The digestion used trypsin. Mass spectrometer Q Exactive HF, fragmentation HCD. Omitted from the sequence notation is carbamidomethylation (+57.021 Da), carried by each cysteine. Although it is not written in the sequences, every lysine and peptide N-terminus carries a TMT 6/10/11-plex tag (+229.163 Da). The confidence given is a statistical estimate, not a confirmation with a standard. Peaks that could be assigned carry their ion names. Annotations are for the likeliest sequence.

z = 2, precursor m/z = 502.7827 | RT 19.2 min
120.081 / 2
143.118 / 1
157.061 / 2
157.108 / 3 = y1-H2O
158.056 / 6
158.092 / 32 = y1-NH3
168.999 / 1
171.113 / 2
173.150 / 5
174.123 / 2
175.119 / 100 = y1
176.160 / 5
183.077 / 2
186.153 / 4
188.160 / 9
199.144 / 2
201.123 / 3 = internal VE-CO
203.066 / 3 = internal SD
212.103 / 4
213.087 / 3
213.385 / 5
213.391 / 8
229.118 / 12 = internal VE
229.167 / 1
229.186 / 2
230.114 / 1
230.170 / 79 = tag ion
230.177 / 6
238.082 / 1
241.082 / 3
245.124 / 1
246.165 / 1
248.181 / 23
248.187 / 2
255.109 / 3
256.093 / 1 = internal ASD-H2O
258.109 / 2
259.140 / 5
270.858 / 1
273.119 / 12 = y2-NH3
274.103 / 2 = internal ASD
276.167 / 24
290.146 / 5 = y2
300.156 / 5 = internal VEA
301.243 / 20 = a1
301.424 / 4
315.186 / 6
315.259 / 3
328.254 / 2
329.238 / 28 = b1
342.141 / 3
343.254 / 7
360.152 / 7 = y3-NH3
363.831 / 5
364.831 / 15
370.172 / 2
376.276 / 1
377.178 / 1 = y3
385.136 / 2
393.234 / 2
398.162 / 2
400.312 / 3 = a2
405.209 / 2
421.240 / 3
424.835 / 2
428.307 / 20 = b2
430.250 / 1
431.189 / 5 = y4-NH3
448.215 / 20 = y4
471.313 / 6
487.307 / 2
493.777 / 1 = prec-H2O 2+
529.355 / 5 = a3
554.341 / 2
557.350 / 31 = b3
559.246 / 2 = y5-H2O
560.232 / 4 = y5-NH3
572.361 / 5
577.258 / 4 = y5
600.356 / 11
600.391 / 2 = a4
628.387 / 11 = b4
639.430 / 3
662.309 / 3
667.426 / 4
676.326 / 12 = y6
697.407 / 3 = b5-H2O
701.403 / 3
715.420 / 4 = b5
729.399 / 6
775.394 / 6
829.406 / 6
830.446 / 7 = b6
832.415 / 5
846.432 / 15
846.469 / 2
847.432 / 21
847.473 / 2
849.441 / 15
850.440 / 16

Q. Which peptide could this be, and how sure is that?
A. VVEASDR - 99%

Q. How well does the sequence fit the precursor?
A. The calculated value is m/z 502.7823, and the resulting error is +0.7 ppm.

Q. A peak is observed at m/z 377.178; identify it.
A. m/z 377.178 is identified as y3, representing the last 3 residues (SDR), charge 1+.

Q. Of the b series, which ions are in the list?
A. b1, b2, b3, b4, b5 and b6.